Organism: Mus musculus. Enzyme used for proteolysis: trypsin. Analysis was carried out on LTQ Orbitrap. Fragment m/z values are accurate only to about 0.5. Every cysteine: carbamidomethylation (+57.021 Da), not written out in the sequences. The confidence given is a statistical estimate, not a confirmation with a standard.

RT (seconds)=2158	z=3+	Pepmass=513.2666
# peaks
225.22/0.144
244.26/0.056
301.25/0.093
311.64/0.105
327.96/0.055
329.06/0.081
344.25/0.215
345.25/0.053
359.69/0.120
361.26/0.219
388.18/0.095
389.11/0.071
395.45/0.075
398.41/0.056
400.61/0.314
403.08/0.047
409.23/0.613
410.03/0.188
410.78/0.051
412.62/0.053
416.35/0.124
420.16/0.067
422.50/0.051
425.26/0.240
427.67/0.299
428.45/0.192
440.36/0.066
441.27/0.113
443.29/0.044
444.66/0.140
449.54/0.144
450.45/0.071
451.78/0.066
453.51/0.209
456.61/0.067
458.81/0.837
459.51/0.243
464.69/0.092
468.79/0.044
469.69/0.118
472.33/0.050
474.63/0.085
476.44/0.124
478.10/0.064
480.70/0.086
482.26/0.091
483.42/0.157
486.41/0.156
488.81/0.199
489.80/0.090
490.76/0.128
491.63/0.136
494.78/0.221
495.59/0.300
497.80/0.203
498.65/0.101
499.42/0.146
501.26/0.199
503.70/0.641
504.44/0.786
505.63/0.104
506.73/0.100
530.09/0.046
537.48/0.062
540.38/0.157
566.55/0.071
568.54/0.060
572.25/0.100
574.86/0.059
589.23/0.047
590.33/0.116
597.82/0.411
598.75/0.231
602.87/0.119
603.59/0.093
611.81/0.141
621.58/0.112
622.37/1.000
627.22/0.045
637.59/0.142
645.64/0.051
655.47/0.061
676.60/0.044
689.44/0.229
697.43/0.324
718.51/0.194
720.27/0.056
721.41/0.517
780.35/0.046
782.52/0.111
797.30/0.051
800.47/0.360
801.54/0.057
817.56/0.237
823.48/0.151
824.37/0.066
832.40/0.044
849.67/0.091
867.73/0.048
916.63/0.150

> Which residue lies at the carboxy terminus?
Arginine, symbol R.

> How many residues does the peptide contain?
13 residues in total.

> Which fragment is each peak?
344.25: y2 +YR(+6.02)
622.37: y4 +YD
721.41: y5 +V
425.26: y6^2 +Q
602.87: y10^2
590.33: b6
689.44: b7 +V
817.56: b8 +Q
409.23: b8^2
916.63: b9 +V
458.81: b9^2
540.38: b10^2 +Y
597.82: b11^2 +D
441.27: y3-H2O
832.40: y6-NH3

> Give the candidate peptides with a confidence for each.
{"VPHNAAVQVYDYR(+6.02)": "very strong, 99%"}

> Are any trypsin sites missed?
None were missed.

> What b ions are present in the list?
b6, b7, b8, b9, b10 and b11.

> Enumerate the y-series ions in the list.
y2, y4, y5, y6 and y10.